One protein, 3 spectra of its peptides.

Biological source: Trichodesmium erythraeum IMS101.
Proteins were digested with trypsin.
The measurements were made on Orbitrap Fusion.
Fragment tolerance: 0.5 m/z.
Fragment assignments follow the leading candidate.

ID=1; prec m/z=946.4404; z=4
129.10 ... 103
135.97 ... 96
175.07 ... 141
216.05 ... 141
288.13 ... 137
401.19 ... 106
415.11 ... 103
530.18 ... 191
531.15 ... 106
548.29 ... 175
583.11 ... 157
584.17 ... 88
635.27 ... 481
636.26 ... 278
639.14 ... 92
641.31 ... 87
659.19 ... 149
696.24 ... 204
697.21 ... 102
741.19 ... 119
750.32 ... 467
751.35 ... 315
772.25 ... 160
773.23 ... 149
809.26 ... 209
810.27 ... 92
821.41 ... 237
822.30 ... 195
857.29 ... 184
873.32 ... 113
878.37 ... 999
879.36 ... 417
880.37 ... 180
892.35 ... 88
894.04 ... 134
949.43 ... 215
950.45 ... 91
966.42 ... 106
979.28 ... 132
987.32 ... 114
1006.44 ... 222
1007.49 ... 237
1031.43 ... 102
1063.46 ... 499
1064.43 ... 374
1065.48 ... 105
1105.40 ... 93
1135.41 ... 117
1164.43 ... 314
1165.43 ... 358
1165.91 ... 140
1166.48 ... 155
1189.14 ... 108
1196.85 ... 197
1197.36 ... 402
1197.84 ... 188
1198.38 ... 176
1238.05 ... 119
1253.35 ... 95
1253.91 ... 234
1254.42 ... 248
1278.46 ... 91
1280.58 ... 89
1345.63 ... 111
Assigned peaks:
- 878.37: y8+
- 1063.46: y11+
- 635.27: y5+
- 750.32: y6+
- 879.36: y8+ iso1
- 1197.36: b24++
- 1064.43: y11+ iso1
- 1164.43: y12+
- 821.41: y7+
- 1253.91: b25++
- 1006.44: y10+
- 949.43: y9+
- 696.24: y21+++ or y14++
- 530.18: b6+
- 548.29: y4+
- 772.25: b8+
- 659.19: b7+
- 175.07: y1+
- 288.13: y2+
- 987.32: b11+
- 873.32: b9+
- 401.19: y3+
- 415.11: b5+
- 135.97: imm(Y)
- 1278.46: a14+
- 950.45: y9+ iso1
ID: GGKGDDELTGGM[Oxidation]GDDYLIGDHGTDILTGGAGADSFILR [0.99]

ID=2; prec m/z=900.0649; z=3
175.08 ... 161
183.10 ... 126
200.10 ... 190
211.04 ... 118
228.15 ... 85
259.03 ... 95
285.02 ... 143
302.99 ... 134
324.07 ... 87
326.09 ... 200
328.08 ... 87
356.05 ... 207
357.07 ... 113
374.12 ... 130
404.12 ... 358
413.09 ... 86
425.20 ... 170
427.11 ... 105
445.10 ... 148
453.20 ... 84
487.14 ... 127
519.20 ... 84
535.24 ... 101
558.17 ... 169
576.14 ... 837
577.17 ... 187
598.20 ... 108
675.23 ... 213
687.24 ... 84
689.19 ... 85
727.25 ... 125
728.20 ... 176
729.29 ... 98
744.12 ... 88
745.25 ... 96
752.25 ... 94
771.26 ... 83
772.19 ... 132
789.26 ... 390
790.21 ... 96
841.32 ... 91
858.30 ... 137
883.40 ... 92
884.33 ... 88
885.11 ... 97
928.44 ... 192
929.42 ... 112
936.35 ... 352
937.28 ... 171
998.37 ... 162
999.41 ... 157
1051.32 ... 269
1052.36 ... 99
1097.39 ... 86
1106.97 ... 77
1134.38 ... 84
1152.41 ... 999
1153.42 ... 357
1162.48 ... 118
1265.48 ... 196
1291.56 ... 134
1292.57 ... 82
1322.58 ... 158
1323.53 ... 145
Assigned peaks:
- 1152.41: y10+
- 576.14: y5+
- 789.26: y7+
- 404.12: y3+
- 1153.42: y10+ iso1
- 936.35: y8+
- 1051.32: y9+
- 675.23: y6+
- 356.05: b4-H2O+
- 1265.48: y11+
- 577.17: y5+ iso1
- 728.20: b7-NH3+
- 937.28: y8+ iso1
- 558.17: y5-H2O+
- 175.08: y1+
- 285.02: b3-H2O+
- 858.30: b8+
- 302.99: b3+
- 374.12: b4+
- 487.14: b5+
- 727.25: b7-H2O+
- 598.20: b6-H2O+
- 1052.36: y9+ iso1
- 729.29: b7-NH3+ iso1
- 745.25: b7+
- 790.21: y7+ iso1
- 841.32: b8-NH3+
- 1134.38: y10-H2O+
- 519.20: y4+
- 771.26: y7-H2O+
- 1106.97: y19++
ID: SNTAIEEIEEADMITDFNVGDNDR [0.99]

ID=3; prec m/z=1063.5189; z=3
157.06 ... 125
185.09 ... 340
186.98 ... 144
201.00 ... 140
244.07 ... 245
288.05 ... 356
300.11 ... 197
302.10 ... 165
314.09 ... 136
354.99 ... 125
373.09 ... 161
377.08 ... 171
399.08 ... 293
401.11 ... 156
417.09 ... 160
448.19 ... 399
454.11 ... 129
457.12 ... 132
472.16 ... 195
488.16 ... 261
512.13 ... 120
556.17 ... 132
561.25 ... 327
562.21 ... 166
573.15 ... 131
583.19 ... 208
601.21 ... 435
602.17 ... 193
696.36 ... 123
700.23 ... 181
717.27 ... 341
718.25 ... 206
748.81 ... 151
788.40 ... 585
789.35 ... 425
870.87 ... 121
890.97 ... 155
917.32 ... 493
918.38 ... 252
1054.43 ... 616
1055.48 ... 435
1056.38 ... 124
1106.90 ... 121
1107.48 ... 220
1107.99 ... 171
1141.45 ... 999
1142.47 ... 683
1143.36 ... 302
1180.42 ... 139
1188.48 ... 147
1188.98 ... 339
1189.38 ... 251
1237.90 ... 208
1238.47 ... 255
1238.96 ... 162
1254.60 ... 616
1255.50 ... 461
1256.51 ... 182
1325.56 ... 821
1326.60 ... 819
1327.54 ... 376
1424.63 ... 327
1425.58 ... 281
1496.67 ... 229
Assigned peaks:
- 1141.45: y11+
- 1325.56: y13+
- 1326.60: y13+ iso1
- 1142.47: y11+ iso1
- 1054.43: y10+
- 1254.60: y12+
- 788.40: y8+
- 917.32: y9+
- 1255.50: y12+ iso1
- 601.21: b6+
- 1055.48: y10+ iso1
- 448.19: y4+
- 717.27: y7+
- 185.09: b2+
- 1188.98: y22++
- 1424.63: y14+
- 561.25: y5+
- 1425.58: y14+ iso1
- 1238.47: y23++
- 918.38: y9+ iso1
- 1107.48: y21++
- 583.19: b6-H2O+
- 718.25: y7+ iso1
- 472.16: b5+
- 602.17: b6+ iso1
- 700.23: y7-NH3+ or y20+++
- 377.08: y3+
- 748.81: y15++
- 314.09: b3+
- 573.15: a6+
- 454.11: b5-H2O+
- 157.06: a2+ or y1-H2O+
- 696.36: b7-H2O+
- 870.87: y17++
ID: IAETGEIVYNEETDEAVALSHEAGVIAMAR [0.99]

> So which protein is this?
peptidylprolyl isomerase (Tery_2705, Q111D0).

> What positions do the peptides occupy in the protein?
IAETGEIVYNEETDEAVALSHEAGVIAMAR (183-212), GGKGDDELTGGMGDDYLIGDHGTDILTGGAGADSFILR (395-432), SNTAIEEIEEADMITDFNVGDNDR (433-456).

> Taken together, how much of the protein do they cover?
Out of 517 residues, 92; that is 18%.